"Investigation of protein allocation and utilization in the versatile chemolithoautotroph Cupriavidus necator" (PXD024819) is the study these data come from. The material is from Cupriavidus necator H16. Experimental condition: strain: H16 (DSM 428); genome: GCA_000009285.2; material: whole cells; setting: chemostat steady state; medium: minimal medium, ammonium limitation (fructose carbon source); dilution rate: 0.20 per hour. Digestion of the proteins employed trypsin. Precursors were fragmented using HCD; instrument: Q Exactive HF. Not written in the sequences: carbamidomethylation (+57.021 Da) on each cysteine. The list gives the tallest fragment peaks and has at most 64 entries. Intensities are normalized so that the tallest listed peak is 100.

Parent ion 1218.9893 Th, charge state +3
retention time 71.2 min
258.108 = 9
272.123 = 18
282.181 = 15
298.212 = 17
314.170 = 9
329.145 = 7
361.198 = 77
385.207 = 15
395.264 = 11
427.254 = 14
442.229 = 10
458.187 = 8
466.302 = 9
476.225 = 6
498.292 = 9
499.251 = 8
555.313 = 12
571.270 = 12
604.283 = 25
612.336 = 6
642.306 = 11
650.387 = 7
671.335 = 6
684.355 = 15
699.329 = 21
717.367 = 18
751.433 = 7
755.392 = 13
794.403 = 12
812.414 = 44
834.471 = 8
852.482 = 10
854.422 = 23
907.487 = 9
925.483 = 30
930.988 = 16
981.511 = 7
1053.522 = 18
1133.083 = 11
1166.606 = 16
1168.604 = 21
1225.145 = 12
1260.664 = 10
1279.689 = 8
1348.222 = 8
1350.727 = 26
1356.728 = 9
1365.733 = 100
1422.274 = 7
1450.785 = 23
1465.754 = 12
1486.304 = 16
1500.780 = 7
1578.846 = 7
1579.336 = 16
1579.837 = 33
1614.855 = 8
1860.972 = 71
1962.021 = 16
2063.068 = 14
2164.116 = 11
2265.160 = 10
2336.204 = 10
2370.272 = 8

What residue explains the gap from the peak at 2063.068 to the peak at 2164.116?
Subtraction gives 101.048, which matches the residue mass of threonine (T) (101.048).

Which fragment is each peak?
258.108: int. EAG, 272.123: int. AEA, 282.181: int. PLA, 298.212: b3, 314.170: int. IAE, 329.145: int. AEAG, 361.198: y2, 385.207: int. IAEA, 395.264: int. LPLA, 427.254: b4, 466.302: int. PLAIA, 476.225: y3, 498.292: b5, 555.313: b6, 604.283: y5, 684.355: b7, 717.367: y6, 755.392: b8, 794.403: b9-H2O, 812.414: b9, 854.422: y7, 907.487: b10-H2O, 930.988: y17++, 981.511: y18++, 1053.522: y9, 1133.083: y21++, 1166.606: y10, 1168.604: y22++, 1225.145: y23++, 1260.664: y24++, 1279.689: y11, 1350.727: y12, 1356.728: y26-H2O++, 1365.733: y26++, 1422.274: y27++, 1450.785: y28++, 1465.754: y13, 1486.304: y29++, 1578.846: y14, 1579.336: y31++, 1579.837: y31++ M+1, 1614.855: y32++, 1860.972: y17, 1962.021: y18, 2063.068: y19, 2164.116: y20, 2265.160: y21, 2336.204: y22

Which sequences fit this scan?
{"LIAEAGEAGLPLAIATTTTPANLDALLQAHLGADWR": "99%"}

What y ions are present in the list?
y2, y3, y5, y6, y7, y9, y10, y11, y12, y13, y14, y17, y18, y19, y20, y21, y22, y23, y24, y26, y27, y28, y29, y31 and y32.

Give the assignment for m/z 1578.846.
m/z 1578.846: y14, the last 14 residues (LDALLQAHLGADWR), charge 1+.